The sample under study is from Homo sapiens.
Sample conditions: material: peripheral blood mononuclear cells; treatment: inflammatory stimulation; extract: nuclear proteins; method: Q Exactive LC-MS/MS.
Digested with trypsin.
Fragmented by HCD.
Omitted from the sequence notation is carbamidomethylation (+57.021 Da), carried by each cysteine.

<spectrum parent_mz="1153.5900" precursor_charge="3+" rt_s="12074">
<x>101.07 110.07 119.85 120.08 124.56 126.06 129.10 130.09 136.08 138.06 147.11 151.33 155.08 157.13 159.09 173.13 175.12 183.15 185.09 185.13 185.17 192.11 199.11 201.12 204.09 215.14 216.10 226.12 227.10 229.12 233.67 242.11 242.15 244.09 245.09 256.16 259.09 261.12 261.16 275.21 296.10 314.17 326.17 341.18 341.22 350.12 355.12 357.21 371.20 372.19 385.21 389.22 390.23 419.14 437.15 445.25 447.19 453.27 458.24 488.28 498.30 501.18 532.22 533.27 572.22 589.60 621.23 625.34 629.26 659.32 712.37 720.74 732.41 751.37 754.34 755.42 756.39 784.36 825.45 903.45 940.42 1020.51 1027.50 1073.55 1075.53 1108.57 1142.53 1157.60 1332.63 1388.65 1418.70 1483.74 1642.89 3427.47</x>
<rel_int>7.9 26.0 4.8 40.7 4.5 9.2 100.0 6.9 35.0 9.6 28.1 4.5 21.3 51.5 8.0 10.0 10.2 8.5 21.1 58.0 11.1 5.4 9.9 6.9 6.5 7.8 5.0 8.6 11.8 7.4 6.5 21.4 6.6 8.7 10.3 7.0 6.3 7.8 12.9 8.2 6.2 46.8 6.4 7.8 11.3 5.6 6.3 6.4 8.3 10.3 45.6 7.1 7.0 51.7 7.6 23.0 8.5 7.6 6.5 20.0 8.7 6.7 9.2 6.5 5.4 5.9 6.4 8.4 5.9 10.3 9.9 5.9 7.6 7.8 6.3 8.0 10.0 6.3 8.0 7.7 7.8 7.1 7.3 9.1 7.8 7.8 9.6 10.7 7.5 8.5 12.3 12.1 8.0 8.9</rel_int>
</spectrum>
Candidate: AIEALKEFNEDGALAVLQQFKDSDLSHVQNK via the M+1 peak (55%); else AIEALKEFNEDGALAVLQ[Deamidated]QFKDSDLSHVQNK (20%); else AIEALKEFNEDGALAVLQQ[Deamidated]FKDSDLSHVQNK (15%)
Species: Homo sapiens
Observed mass: 3457.748 Da (M+1 peak)
Annotation, taking the likeliest candidate: 129.10 y1-H2O+, 185.13 b2+, 157.13 a2+, 314.17 b3+, 385.21 b4+, 120.08 immonium F, 147.11 y1+, 110.07 immonium H, 488.28 y4+, 261.16 y2+, 1483.74 b14-H2O+, 341.22 internal-VLQ, 372.19 y3-NH3+, 659.32 b12++, 712.37 y6+, 1142.53 y10+, 498.30 b5+, 244.09 internal-DGA, 1388.65 b13+, 625.34 y5+, 371.20 y3-H2O+, 755.42 b7+, 825.45 y7+, 101.07 immonium Q, 751.37 b14++, 1027.50 y9+, 389.22 y3+, 256.16 internal-ALA, 130.09 y1-NH3+, 242.15 internal-GAL, 357.21 a4+